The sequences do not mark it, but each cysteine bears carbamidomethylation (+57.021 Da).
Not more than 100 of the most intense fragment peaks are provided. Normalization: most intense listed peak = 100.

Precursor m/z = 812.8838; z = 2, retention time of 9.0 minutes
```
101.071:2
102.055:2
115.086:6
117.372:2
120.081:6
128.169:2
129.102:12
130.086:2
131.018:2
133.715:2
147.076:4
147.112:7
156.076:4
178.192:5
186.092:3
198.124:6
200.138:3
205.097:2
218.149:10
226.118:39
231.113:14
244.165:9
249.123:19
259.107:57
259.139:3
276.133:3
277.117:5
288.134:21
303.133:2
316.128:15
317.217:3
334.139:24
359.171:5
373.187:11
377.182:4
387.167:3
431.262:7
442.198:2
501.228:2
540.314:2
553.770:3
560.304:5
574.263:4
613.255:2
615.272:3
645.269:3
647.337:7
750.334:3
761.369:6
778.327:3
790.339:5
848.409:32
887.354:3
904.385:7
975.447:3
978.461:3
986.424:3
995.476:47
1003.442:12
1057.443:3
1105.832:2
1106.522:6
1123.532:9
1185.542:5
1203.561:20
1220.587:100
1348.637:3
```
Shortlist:
1) EFGAPQFSNSENVAK | almost certain, 99%
PTMs: none
Error: +0.1 ppm
Precursor neutral mass: 1623.753 Da
Order taken from the database: E1-F2
Annotation: immonium Q = 101.07 | a1 = 102.06 | immonium F = 120.08 | y1-H2O = 129.10 | y1-NH3 = 130.09 | y1 = 147.11 | int(PQ-CO) = 198.12 | y2-H2O = 200.14 | int(FG) = 205.10 | y2 = 218.15 | int(PQ) = 226.12 | a2 = 249.12 | b2-H2O = 259.11 | int(QF) = 276.13 | b2 = 277.12 | b3-H2O = 316.13 | y3 = 317.22 | b3 = 334.14 | int(PQF) = 373.19 | b4-H2O = 387.17 | y4 = 431.26 | y5 = 560.30 | int(PQFSN) = 574.26 | b6-NH3 = 613.26 | y6 = 647.34 | y7 = 761.37 | y8 = 848.41 | y9 = 995.48 | y10 = 1123.53 | y11-NH3 = 1203.56 | y11 = 1220.59 | y13 = 1348.64

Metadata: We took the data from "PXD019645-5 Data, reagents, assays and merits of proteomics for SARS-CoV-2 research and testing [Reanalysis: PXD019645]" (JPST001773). Digest: trypsin. Instrument | Orbitrap Fusion Lumos.